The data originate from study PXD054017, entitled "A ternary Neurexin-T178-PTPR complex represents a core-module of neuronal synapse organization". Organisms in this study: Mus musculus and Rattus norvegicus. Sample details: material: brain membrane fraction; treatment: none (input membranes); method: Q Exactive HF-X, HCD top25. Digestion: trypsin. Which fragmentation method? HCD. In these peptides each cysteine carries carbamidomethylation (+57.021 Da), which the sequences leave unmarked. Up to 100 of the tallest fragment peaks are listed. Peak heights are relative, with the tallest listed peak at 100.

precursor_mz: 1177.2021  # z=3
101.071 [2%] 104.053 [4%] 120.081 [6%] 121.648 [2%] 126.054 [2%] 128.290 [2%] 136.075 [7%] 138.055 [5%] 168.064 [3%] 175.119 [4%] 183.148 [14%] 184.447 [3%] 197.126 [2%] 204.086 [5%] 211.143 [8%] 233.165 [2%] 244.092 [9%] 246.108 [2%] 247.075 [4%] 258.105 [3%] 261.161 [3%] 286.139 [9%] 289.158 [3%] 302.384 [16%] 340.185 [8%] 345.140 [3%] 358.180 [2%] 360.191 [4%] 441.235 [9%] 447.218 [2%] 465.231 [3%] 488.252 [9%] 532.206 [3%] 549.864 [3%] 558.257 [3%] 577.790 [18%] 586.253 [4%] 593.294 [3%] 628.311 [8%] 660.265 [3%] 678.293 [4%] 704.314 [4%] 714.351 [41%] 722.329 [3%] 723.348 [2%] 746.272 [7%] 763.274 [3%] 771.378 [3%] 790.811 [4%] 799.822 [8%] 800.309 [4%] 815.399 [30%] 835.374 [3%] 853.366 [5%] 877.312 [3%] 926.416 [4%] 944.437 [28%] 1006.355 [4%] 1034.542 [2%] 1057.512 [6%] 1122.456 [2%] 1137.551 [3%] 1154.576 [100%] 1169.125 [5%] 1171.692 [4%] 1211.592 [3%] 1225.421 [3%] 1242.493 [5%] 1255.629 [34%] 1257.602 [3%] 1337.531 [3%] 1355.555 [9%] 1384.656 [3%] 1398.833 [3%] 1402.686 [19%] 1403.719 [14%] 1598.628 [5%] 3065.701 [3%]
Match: LTYSQEMCDNIQDMLGDLFTPIETPEAQNR
Reliability: confident, 99%
Formula: C149H233N39O54S3; Theoretical neutral mass: 3528.5847 Da; Precursor mass error: -0.1 ppm; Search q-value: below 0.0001; Observed mass: 3528.584 Da; Order not shown by the fragments: L1-S4, C8-N10, Q12-D13, M14-L18, P25-E26, A27-Q28
Peak identities: {"immonium Q": 101.071, "immonium M": 104.053, "immonium F": 120.081, "immonium Y": 136.075, "y1": 175.119, "internal-PI-CO": 183.148, "b2-H2O": 197.126, "internal-PI": 211.143, "internal-LF-CO": 233.165, "internal-QD": 244.092, "internal-DM": 247.075, "internal-QE": 258.105, "internal-LF": 261.161, "internal-LGD": 286.139, "y2": 289.158, "internal-PIE": 340.185, "internal-SQE": 345.140, "b3-H2O": 360.191, "internal-TPIE": 441.235, "b4-H2O": 447.218, "b4": 465.231, "y4": 488.252, "y10^2+": 577.790, "b5": 593.294, "y11^2+": 628.311, "b6-H2O": 704.314, "y6": 714.351, "b6": 722.329, "y7": 815.399, "b7-H2O": 835.374, "b7": 853.366, "y8-H2O": 926.416, "y8": 944.437, "y9": 1057.512, "y10-NH3": 1137.551, "y10": 1154.576, "b10-NH3": 1225.421, "b10": 1242.493, "y11": 1255.629, "b11-H2O": 1337.531, "b11": 1355.555, "y12-H2O": 1384.656, "y12": 1402.686, "b13": 1598.628}